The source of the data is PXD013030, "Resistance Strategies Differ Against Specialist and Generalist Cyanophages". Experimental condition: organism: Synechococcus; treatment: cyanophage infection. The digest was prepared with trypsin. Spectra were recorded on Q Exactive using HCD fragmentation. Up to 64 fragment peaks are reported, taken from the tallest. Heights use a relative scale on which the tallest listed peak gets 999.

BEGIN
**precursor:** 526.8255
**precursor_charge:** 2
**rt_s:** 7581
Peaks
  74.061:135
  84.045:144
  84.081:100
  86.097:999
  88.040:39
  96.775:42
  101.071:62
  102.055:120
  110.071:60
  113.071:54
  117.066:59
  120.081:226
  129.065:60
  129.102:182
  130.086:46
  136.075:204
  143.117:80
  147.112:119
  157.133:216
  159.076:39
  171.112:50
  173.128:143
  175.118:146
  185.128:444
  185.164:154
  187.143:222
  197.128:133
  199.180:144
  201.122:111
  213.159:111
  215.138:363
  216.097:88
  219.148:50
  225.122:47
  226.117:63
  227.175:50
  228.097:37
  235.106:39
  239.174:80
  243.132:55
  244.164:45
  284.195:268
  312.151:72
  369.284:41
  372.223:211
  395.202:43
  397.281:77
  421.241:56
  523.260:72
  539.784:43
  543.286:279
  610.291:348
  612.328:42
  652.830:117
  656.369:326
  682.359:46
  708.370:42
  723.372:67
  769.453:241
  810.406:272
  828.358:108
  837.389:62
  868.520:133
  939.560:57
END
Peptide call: LAVLLGNPQK
Chance of being right: 0.99
Not ruled out: -
Modified residues: none
Precursor mass error: -2.4 ppm
Explained intensity: 46%
Bond coverage: 7 of 9
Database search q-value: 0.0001
Measured neutral mass: 1051.636 Da
Residues the ladder does not order: G6-N7, P8-Q9
Ions assigned: y1 = 147.112 | y3 = 372.223 | y5 = 543.286 | y6 = 656.369 | y7 = 769.453 | y8 = 868.520 | y9 = 939.560 | b2 = 185.128 | b3 = 284.195 | b4 = 397.281 | y1-H2O = 129.102 | y1-NH3 = 130.086 | a2 = 157.133 | a4 = 369.284 | immonium Q-NH3 = 84.045 | immonium K-NH3 = 84.081 | immonium L/I = 86.097 | immonium Q = 101.071